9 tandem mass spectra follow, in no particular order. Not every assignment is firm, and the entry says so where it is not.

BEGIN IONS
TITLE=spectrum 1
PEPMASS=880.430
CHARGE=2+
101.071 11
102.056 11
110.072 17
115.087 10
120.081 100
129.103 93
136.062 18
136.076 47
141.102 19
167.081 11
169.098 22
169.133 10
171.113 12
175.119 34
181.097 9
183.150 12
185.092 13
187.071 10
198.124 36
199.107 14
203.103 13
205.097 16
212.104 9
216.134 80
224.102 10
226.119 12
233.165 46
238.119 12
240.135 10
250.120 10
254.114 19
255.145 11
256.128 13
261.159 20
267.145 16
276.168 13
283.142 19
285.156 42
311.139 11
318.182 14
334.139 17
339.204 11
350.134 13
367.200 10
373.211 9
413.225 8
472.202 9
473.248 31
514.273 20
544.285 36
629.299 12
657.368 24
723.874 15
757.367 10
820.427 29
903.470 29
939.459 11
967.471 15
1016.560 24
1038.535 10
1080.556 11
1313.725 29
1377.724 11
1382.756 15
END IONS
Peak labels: 203.103 = y2 +PS; 473.248 = y5 +GGR; 544.285 = y6 +A; 657.368 = y7 +L; 820.427 = y8 +Y; 967.471 = y9 +M(ox); 1080.556 = y10 +L; 1377.724 = y13 +PSL; 216.134 = b2 +SK; 185.092 = y2-18; 903.470 = y9-64; 1016.560 = y10-64; 1313.725 = y13-64; 723.874 = y14-98^2; 198.124 = b2-18; 199.107 = b2-17; 285.156 = b3-98; 136.076 = Imm-Y
Proposed peptides:
1) SKS(ph)PSLLM(ox)YLAGGRPS [0.95]
Residues whose order the peaks leave open: S1-K2, P4-L6, G12-R14, P15-S16

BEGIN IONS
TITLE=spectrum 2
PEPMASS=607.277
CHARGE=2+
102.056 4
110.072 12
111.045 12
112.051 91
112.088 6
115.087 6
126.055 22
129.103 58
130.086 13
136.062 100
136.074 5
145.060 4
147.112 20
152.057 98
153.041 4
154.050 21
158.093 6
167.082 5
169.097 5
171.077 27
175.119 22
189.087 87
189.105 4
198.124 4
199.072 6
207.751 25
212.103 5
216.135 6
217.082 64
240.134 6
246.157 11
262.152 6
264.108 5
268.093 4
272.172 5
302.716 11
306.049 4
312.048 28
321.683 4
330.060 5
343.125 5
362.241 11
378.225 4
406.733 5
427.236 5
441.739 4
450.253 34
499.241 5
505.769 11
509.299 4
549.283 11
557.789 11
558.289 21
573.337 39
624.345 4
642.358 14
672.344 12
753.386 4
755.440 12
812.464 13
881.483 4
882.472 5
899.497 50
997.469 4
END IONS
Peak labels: 147.112 = y1 +K; 362.241 = y3 +SK; 573.337 = y5 +PN; 997.469 = y9; 499.241 = y9^2; 217.082 = b2 +SE; 129.103 = y1-18; 130.086 = y1-17; 642.358 = y6-98; 321.683 = y6-98^2; 755.440 = y7-98; 378.225 = y7-98^2; 812.464 = y8-98; 406.733 = y8-98^2; 899.497 = y9-98; 450.253 = y9-98^2; 199.072 = b2-18; 343.125 = b4-18; 189.087 = a2; 558.289 = p-98^2; 102.056 = Imm-E
Proposed peptides:
1) SESGLS(ph)PNSKK [0.99]
Residues whose order the peaks leave open: S1-E2, S3-S6, P7-N8, S9-K10

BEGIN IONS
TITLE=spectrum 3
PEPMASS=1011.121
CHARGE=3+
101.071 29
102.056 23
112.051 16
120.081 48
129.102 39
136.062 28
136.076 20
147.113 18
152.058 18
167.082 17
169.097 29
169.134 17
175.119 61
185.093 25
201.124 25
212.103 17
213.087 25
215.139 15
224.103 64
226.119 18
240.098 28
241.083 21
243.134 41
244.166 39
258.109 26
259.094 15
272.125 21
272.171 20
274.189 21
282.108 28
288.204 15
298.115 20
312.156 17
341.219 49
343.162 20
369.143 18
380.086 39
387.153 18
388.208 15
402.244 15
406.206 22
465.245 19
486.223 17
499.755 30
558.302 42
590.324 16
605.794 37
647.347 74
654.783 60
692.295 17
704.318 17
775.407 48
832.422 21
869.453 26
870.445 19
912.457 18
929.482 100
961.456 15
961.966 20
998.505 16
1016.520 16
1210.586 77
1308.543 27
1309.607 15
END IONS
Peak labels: 175.119 = y1 +R; 288.204 = y2 +L; 402.244 = y3 +N; 590.324 = y5 +ST; 647.347 = y6 +G; 775.407 = y7 +Q; 388.208 = y7^2; 832.422 = y8 +G; 929.482 = y9 +P; 465.245 = y9^2; 1308.543 = y12 +PDS(ph); 654.783 = y12^2; 704.318 = y13^2 +V; 912.457 = y9-17; 998.505 = y10-98; 499.755 = y10-98^2; 1210.586 = y12-98; 605.794 = y12-98^2; 272.125 = b3-18; 343.162 = b4-18; 692.295 = b7-18; 185.093 = int PD-28; 213.087 = int PD; 215.139 = int LE-28; 240.098 = int QE-18; 243.134 = int LE; 258.109 = int QE; 312.156 = int VPD; 341.219 = int QVL; 380.086 = int PDS(ph); 101.071 = Imm-Q; 102.056 = Imm-E; 120.081 = Imm-F
Proposed peptides:
1) TSTASDFSTQEQVLEVPDS(ph)PGQGSTNLR [0.90]
Residues whose order the peaks leave open: T1-E15, P17-S19, S24-T25

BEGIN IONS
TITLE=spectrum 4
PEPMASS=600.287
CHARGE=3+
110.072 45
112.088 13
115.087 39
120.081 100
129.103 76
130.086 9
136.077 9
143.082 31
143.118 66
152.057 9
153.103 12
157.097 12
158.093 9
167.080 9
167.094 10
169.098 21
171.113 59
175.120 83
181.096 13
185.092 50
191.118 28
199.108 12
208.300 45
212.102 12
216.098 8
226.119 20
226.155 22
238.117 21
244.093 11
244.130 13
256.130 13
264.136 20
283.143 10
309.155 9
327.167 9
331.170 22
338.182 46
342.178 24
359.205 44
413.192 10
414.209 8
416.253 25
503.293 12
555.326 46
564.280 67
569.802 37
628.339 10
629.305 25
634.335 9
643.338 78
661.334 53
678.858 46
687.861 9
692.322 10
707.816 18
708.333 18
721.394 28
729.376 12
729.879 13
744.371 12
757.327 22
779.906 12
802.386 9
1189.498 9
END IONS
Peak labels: 175.120 = y1 +R; 359.205 = y3 +PS; 555.326 = y5 +PV; 692.322 = y12^2; 143.082 = b2 +AA; 244.130 = b3 +T; 158.093 = y1-17; 342.178 = y3-17; 569.802 = y11-98^2; 643.338 = y12-98^2; 678.858 = y13-98^2; 729.376 = y14-98^2; 779.906 = y15-98^2; 226.119 = b3-18; 327.167 = b4-18; 115.087 = a2; 112.088 = Imm-R-17; 120.081 = Imm-F; 729.879 = y14-98^2 M+1
Proposed peptides:
1) AATTAFSSSRPS(ph)PVPSR [0.85]
2) AATTAFS(ph)SSRPSPVPSR [0.05]
Residues whose order the peaks leave open: T4-A5, F6-S12, P13-V14, P15-S16

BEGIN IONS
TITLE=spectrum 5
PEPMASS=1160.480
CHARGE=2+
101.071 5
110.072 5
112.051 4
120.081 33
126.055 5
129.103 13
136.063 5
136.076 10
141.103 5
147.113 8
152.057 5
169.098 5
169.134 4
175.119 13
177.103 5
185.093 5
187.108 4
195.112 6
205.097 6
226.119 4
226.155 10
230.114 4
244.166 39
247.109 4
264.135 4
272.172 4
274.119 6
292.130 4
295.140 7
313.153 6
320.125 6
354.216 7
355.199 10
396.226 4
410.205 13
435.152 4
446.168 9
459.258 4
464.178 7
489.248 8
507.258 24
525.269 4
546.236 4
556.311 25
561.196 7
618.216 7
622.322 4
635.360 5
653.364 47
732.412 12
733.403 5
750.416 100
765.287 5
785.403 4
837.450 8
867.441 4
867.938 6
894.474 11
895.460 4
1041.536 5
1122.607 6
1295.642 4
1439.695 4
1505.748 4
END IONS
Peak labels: 147.113 = y1 +K; 244.166 = y2 +P; 459.258 = y4 +SQ; 556.311 = y5 +P; 653.364 = y6 +P; 750.416 = y7 +P; 837.450 = y8 +S; 894.474 = y9 +G; 1041.536 = y10 +F; 292.130 = b3 +SGF; 464.178 = b5 +GD; 129.103 = y1-18; 226.155 = y2-18; 354.216 = y3-18; 355.199 = y3-17; 732.412 = y7-18; 1295.642 = y13-98; 1439.695 = y15-98; 274.119 = b3-18; 446.168 = b5-18; 561.196 = b6-18; 618.216 = b7-18; 765.287 = b8-18; 264.135 = a3; 177.103 = int GF-28; 185.093 = int SP; 195.112 = int PP; 205.097 = int GF; 226.119 = int QP; 295.140 = int PSQ-18; 313.153 = int PSQ; 320.125 = int FGD; 410.205 = int PPSQ; 435.152 = int FGDD; 507.258 = int PPPSQ; 101.071 = Imm-Q; 120.081 = Imm-F
Proposed peptides:
1) SGFGDDGFGSGS(ph)QFGSPPPSQPK [0.85]
2) SGFGDDGFGS(ph)GSQFGSPPPSQPK [0.15]
Residues whose order the peaks leave open: S1-F3, G4-D5, D6-Q13, S20-Q21

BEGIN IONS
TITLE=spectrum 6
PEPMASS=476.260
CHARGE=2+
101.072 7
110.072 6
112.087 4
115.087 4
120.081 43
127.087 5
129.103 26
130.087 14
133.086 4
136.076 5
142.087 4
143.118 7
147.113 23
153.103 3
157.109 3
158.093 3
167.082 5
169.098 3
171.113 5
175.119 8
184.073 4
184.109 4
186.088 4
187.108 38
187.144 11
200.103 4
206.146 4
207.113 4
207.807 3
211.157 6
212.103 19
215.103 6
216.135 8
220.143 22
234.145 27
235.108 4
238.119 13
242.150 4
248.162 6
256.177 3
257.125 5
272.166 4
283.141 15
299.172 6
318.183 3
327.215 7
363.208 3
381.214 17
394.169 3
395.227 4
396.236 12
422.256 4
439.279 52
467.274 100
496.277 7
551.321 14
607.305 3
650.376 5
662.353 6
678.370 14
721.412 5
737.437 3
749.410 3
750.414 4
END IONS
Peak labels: 147.113 = y1 +K; 248.162 = y2 +T; 395.227 = y3 +F; 496.277 = y4 +T; 215.103 = b2 +DV; 129.103 = y1-18; 130.087 = y1-17; 607.305 = y5-17; 187.108 = a2; 101.072 = Imm-Q; 120.081 = Imm-F
Proposed peptides:
1) DVIQTFTK [0.99]
Residues whose order the peaks leave open: D1-V2, I3-Q4

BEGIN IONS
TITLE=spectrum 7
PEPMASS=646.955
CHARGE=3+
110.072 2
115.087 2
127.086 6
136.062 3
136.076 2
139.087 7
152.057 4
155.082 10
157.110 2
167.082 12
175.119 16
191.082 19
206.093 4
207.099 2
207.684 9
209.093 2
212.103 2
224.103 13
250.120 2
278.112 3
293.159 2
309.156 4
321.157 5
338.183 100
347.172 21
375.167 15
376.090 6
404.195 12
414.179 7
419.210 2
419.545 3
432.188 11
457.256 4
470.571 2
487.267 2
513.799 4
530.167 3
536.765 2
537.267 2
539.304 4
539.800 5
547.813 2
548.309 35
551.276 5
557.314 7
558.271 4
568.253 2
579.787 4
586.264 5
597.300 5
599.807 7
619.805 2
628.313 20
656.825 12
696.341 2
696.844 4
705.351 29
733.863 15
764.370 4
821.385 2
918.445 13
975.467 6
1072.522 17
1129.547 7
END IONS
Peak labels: 175.119 = y1 +R; 338.183 = y2 +Y; 551.276 = y10^2; 579.787 = y11^2 +G; 628.313 = y12^2 +P; 656.825 = y13^2 +G; 705.351 = y14^2 +P; 733.863 = y15^2 +G; 209.093 = b2 +(pyro)-QP; 376.090 = b3 +S(ph); 530.167 = b5 +PG; 157.110 = y1-18; 321.157 = y2-17; 619.805 = y12-17^2; 696.341 = y14-18^2; 696.844 = y14-17^2; 191.082 = b2-18; 278.112 = b3-98; 375.167 = b4-98; 432.188 = b5-98; 586.264 = b7-98; 127.086 = int PG-28; 155.082 = int PG; 212.103 = int GPG; 309.156 = int PGPG; 136.076 = Imm-Y
Proposed peptides:
1) (pyro)-QPS(ph)PGPGPGPGSGPRPDYR [0.99]
Residues whose order the peaks leave open: Q1-P2, P10-D17

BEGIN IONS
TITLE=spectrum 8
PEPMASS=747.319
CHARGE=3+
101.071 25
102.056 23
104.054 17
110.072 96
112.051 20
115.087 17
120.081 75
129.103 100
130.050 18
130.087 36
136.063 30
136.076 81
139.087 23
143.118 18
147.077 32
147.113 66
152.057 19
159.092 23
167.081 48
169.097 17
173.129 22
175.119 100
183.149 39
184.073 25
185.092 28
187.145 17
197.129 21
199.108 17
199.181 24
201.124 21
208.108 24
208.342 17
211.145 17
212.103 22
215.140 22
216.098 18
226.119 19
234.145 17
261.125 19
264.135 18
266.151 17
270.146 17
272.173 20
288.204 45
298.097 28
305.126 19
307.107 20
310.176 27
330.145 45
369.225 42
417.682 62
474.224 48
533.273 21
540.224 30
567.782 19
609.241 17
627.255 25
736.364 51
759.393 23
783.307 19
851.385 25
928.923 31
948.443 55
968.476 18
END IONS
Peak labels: 175.119 = y1 +R; 288.204 = y2 +L; 736.364 = y6; 851.385 = y7 +D; 948.443 = y8 +P; 298.097 = b2 +HC(cam); 540.224 = b4 +EL; 627.255 = b5 +S; 417.682 = y7-17^2; 609.241 = b5-18; 305.126 = b5-18^2; 783.307 = b7-98; 102.056 = Imm-E; 110.072 = Imm-H; 120.081 = Imm-F
Proposed peptides:
1) HC(cam)ELSSS(ph)PISNPDGFDELR [0.50]
2) HC(cam)ELSS(ph)SPISNPDGFDELR [0.30]
3) HC(cam)ELSSSPIS(ph)NPDGFDELR [0.10]

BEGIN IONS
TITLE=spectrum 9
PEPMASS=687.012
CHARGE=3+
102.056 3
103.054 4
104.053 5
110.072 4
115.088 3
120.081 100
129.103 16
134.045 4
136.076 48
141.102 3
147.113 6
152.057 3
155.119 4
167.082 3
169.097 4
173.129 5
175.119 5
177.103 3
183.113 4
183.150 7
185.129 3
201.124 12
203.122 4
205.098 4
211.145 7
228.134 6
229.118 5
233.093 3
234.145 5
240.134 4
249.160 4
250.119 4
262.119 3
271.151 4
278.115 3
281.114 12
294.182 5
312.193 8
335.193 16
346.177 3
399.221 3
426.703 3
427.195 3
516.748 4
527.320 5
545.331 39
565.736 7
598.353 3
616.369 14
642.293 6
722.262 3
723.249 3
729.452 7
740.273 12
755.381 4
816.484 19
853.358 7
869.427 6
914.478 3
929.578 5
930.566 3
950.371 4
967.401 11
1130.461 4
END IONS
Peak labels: 147.113 = y1 +K; 234.145 = y2 +S; 335.193 = y3 +T; 545.331 = y5 +PL; 616.369 = y6 +A; 729.452 = y7 +L; 816.484 = y8 +S; 271.151 = b2 +NR; 740.273 = b6; 853.358 = b7 +L; 967.401 = b8 +N; 1130.461 = b9 +Y; 565.736 = b9^2; 129.103 = y1-18; 527.320 = y5-18; 598.353 = y6-18; 642.293 = b6-98; 722.262 = b6-18; 723.249 = b6-17; 755.381 = b7-98; 869.427 = b8-98; 950.371 = b8-17; 516.748 = b9-98^2; 141.102 = int AP-28; 169.097 = int AP; 173.129 = int LS-28; 183.113 = int LS-18; 183.150 = int PL-28; 185.129 = int LA; 201.124 = int LS; 211.145 = int PL; 228.134 = int NL; 250.119 = int NY-28; 278.115 = int NY; 294.182 = int PLT-18; 312.193 = int PLT; 136.076 = Imm-Y
Proposed peptides:
1) NRSS(ph)TNLNYLSLAPLTSK [0.50]
2) NRS(ph)STNLNYLSLAPLTSK [0.45]
3) NRSST(ph)NLNYLSLAPLTSK [0.05]

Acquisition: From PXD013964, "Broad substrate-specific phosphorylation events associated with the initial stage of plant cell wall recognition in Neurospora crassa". The origin of the sample is Neurospora crassa. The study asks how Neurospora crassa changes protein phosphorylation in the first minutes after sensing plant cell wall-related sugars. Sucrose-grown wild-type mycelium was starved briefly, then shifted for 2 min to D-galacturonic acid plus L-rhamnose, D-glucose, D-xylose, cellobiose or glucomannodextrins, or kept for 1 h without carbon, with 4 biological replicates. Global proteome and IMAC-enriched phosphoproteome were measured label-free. Mycelia lysed, reduced, alkylated, trypsin digested, C18 desalted; 200 µg peptides enriched for phosphopeptides by Fe3+-NTA IMAC; label-free LC-MS/MS on Q Exactive (HF) for global and phospho-proteome. Cleavage enzyme: trypsin.